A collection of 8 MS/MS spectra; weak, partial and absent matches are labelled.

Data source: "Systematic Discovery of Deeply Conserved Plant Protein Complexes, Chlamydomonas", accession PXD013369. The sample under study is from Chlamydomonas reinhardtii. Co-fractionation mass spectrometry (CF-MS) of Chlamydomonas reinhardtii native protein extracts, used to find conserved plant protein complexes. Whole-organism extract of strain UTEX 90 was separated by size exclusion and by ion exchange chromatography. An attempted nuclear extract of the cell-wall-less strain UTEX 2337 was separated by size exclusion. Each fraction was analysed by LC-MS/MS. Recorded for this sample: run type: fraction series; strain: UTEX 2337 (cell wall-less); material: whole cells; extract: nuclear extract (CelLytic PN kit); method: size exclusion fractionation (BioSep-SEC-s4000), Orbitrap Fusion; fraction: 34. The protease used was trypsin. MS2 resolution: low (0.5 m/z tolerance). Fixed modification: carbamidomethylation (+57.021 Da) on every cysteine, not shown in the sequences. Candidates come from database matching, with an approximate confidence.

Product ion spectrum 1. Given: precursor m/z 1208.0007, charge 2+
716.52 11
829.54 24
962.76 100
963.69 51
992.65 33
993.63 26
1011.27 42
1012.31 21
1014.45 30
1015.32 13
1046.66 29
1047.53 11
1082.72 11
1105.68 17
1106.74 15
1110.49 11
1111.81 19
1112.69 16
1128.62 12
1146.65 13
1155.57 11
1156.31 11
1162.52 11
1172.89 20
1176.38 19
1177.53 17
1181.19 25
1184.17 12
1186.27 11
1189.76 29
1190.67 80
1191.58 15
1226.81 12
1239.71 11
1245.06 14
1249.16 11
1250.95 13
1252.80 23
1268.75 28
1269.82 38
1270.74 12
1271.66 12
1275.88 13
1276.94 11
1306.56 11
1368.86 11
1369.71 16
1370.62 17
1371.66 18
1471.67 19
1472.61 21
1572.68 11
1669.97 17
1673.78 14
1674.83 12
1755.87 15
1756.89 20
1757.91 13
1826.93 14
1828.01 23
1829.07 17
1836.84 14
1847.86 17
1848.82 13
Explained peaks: 1176.38 is y10; 1369.71 is b12; 1177.53 is y10 iso1; 1370.62 is b12 iso1
Proposed peptide: AFFAMPEDAEEMTTTYSWLSS isolated at M+1 (tentative, 55%)

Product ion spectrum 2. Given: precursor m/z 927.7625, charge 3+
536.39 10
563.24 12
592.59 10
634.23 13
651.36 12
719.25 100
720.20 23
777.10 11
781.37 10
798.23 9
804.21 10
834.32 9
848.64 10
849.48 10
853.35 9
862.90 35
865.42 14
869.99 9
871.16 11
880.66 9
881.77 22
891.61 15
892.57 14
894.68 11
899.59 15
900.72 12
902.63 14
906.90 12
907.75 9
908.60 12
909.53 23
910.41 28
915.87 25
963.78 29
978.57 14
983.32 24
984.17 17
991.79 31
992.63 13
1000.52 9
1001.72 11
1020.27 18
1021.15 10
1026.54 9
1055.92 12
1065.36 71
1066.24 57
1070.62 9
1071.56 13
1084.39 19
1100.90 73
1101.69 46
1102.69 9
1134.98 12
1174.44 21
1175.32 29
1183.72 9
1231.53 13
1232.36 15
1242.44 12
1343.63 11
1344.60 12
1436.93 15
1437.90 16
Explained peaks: 536.39 is y4; 651.36 is y5; 1070.62 is y9; 1183.72 is y10; 1436.93 is y13; 719.25 is y13^2; 991.79 is y18^2; 1100.90 is y20^2; 1174.44 is y21^2; 798.23 is b7; 983.32 is b9; 1343.63 is b12; 563.24 is b5-17; 781.37 is b7-17; 634.23 is b6-17 or y5-17; 1065.36 is y19^2 or b20^2; 984.17 is b9 iso1; 1344.60 is b12 iso1; 1437.90 is y13 iso1
Proposed peptide: CGTNFAFQGNMDPGVLFGSKDFIEK isolated at M+2 (leaning, 65%); alternatively CGTNFAFQGN(deam)MDPGVLFGSKDFIEK isolated at M+1 (doubtful, 20%)
A deamidated peptide is hard to tell from a heavier isotope of the unmodified one.

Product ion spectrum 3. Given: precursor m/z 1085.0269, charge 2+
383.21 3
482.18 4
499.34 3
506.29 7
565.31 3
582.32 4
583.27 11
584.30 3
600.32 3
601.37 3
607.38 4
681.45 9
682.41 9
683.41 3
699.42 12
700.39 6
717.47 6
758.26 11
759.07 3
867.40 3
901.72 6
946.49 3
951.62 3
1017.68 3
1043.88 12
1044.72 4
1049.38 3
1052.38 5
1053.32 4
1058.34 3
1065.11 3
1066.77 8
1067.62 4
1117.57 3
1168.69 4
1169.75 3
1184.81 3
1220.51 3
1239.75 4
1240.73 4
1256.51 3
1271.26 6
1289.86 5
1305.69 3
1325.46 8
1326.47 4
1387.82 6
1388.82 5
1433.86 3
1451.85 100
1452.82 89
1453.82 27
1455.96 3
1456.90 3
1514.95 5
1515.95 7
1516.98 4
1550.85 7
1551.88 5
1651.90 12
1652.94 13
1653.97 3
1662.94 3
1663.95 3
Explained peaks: 506.29 is y4; 607.38 is y5; 867.40 is y7; 1168.69 is y10; 1239.75 is y11; 1451.85 is y13; 1550.85 is y14; 1651.90 is y15; 717.47 is b7; 1662.94 is b16; 1433.86 is y13-18; 499.34 is b5-18; 600.32 is b6-18; 601.37 is b6-17; 699.42 is b7-18; 1169.75 is y10 iso1; 1240.73 is y11 iso1; 1452.82 is y13 iso1; 1551.88 is y14 iso1; 1652.94 is y15 iso1; 1663.95 is b16 iso1
Proposed peptide: QMGTVTVPDASTLM(ox)ITPFDK isolated at M+1 (fairly confident, 90%)
Calculated mass: 2167.0541 Da
Matched intensity: 56%

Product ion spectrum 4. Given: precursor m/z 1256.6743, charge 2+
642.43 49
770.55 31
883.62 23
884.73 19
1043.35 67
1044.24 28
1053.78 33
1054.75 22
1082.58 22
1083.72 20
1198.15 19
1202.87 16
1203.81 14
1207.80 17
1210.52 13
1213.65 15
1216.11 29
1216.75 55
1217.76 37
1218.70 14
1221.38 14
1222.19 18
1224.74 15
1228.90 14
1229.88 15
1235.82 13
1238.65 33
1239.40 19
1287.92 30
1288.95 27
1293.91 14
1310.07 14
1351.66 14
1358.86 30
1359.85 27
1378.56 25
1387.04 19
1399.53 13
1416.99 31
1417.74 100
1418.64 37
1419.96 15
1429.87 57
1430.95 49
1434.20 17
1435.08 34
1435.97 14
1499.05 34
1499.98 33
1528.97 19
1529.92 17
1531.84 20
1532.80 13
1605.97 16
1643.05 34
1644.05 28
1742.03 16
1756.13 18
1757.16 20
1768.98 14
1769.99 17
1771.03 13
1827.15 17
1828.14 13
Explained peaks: 642.43 is y5; 770.55 is y6; 883.62 is y7; 1053.78 is y9; 1216.75 is y10; 1287.92 is y11; 1358.86 is y12; 1429.87 is y13; 1528.97 is y14; 1643.05 is y15; 1756.13 is y16; 1827.15 is y17; 1082.58 is b11; 1224.74 is b13; 1742.03 is b18; 1054.75 is y9 iso1; 1217.76 is y10 iso1; 1288.95 is y11 iso1; 1359.85 is y12 iso1; 1430.95 is y13 iso1; 1529.92 is y14 iso1; 1644.05 is y15 iso1; 1757.16 is y16 iso1; 1828.14 is y17 iso1
Proposed peptide: NVEAAEAALNVAAAYGIIKPEQLR isolated at M+1 (confident, 99%)
Calculated mass: 2510.3493 Da
Matched intensity: 43%

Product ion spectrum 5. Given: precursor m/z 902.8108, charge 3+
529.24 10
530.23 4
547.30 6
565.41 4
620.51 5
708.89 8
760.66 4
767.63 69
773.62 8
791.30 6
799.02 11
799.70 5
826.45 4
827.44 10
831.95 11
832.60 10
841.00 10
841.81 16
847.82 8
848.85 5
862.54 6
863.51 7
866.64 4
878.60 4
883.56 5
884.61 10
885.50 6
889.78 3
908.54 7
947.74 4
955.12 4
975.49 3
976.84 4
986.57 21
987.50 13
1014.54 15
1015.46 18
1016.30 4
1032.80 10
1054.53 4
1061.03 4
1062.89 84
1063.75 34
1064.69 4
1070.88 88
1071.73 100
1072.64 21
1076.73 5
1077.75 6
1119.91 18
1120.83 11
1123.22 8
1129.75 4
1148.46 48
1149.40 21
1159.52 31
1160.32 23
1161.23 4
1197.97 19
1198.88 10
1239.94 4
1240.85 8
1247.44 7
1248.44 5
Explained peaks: 1240.85 is y11; 1062.89 is y19^2; 708.89 is y19^3; 1119.91 is y20^2; 1148.46 is y21^2; 1197.97 is y22^2; 799.02 is y22^3; 831.95 is y23^3; 1054.53 is b10; 565.41 is b6-17
Proposed peptide: VLVVGNPCNTNALIAMENAPNIPRK isolated at M+1 (doubtful, 30%); alternatively VLVVGNPCN(deam)TNALIAMENAPNIPRK (doubtful, 10%); alternatively VLVVGNPCNTN(deam)ALIAMENAPNIPRK (doubtful, 10%)
A deamidated peptide is hard to tell from a heavier isotope of the unmodified one.

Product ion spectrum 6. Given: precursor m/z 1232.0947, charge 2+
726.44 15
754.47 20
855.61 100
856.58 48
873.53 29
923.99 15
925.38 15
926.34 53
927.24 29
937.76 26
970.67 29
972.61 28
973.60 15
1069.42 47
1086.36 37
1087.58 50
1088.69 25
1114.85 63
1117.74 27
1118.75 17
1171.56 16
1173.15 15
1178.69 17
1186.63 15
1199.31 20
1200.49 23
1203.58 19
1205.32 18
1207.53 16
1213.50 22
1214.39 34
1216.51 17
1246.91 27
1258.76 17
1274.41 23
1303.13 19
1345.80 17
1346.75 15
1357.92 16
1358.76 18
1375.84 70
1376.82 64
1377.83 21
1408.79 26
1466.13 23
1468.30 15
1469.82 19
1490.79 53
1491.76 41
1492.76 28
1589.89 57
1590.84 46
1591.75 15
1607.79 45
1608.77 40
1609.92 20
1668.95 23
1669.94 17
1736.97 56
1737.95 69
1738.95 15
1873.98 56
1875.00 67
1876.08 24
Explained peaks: 754.47 is y7; 855.61 is y8; 970.67 is y9; 1117.74 is y10; 1375.84 is y12; 1490.79 is y13; 1589.89 is y14; 1736.97 is y15; 1873.98 is y16; 937.76 is y16^2; 1086.36 is y19^2; 1114.85 is y20^2; 726.44 is b7; 873.53 is b8; 972.61 is b9; 1087.58 is b10; 1345.80 is b12; 1607.79 is b14; 1358.76 is y12-17; 856.58 is y8 iso1; 973.60 is b9 iso1; 1088.69 is b10 iso1; 1118.75 is y10 iso1; 1346.75 is b12 iso1; 1376.82 is y12 iso1; 1491.76 is y13 iso1; 1590.84 is y14 iso1; 1608.77 is b14 iso1; 1875.00 is y16 iso1
Proposed peptide: FSGPTVHFVDEEFDTGPILAQR isolated at M+1 (confident, 99%)
Calculated mass: 2461.1914 Da
Matched intensity: 59%

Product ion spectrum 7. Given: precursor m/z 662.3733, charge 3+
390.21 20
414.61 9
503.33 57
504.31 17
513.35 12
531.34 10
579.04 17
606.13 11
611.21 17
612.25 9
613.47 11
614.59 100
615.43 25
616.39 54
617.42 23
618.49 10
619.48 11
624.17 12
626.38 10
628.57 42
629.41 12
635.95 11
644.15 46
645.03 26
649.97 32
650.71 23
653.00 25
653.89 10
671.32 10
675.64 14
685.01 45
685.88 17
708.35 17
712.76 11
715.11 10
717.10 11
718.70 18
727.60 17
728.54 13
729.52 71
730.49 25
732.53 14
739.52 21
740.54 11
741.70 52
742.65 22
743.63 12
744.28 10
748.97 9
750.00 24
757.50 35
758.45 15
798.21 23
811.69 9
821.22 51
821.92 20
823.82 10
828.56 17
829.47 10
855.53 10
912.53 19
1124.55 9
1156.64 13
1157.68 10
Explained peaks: 390.21 is y4; 503.33 is y5; 616.39 is y6; 729.52 is y7; 828.56 is y8; 614.59 is y12^2; 727.60 is y14^2; 531.34 is b6; 757.50 is b8; 1156.64 is b12; 579.04 is b12^2; 628.57 is b13^2; 685.01 is b14^2; 741.70 is b15^2; 798.21 is b16^2; 855.53 is b17^2; 626.38 is b7-18; 739.52 is b8-18; 619.48 is b13-18^2; 513.35 is b11^2 or b6-18; 504.31 is y5 iso1; 617.42 is y6 iso1; 730.49 is y7 iso1; 740.54 is b8-18 iso1; 758.45 is b8 iso1; 829.47 is y8 iso1; 1157.68 is b12 iso1
Proposed peptide: VSGTSVLLPNGMVLLIN(deam)GAK isolated at M+1 (fairly confident, 85%)
Calculated mass: 1983.1074 Da
Matched intensity: 55%

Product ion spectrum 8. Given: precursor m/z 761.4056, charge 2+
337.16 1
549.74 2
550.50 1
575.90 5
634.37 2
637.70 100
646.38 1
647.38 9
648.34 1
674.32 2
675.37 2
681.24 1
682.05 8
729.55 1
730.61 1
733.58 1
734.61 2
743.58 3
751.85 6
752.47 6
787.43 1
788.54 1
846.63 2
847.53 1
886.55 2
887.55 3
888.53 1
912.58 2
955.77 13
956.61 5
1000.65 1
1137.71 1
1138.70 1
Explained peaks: 674.32 is y6
Proposed peptide: ASPQHIVLPESVDK isolated at M+2 (leaning, 70%)